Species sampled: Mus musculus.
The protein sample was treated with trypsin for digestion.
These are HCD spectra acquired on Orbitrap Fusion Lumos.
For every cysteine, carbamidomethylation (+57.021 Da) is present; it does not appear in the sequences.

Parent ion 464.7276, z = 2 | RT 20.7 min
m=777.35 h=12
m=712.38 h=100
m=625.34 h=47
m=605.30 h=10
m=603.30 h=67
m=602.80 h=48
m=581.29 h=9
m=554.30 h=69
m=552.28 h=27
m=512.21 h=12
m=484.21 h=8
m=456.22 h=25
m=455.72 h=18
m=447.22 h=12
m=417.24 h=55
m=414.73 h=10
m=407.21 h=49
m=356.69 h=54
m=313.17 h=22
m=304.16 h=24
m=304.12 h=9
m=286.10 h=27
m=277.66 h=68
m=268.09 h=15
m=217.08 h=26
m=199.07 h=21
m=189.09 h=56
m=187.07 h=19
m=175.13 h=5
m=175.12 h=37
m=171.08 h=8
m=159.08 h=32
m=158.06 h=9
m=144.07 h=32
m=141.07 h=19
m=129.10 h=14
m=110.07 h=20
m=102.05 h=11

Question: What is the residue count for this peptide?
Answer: Number of residues: 8.

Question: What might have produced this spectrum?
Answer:
#1 DTSAHLER, very high, 99%

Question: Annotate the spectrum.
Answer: 712.38: y(6), 554.30: y(4), 277.66: y(4)++, 189.09: a(2), 417.24: y(3), 356.69: y(6)++, 407.21: y(7)++, 625.34: y(5), 175.12: y(1), 159.08: internal SA, 286.10: b(3)-H2O, 217.08: b(2), 304.16: y(2), 313.17: y(5)++, 199.07: b(2)-H2O, 110.07: immonium H, 141.07: internal SA-H2O, 455.72: precursor-H2O++, 512.21: b(5), 102.05: immonium E, 484.21: a(5)

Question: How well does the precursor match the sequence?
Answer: The calculated m/z comes out at 464.7278, for an error of -0.4 ppm.

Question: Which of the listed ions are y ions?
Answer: y1, y2, y3, y4, y5, y6 and y7.

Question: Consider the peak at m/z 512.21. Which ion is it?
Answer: That peak, m/z 512.21, is b(5): the first 5 residues (DTSAH), charge 1+.

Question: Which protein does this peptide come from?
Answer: Myosin-2 (Myh2, G3UW82), residues 1781 to 1788; it is shared, with other genes numbering 8.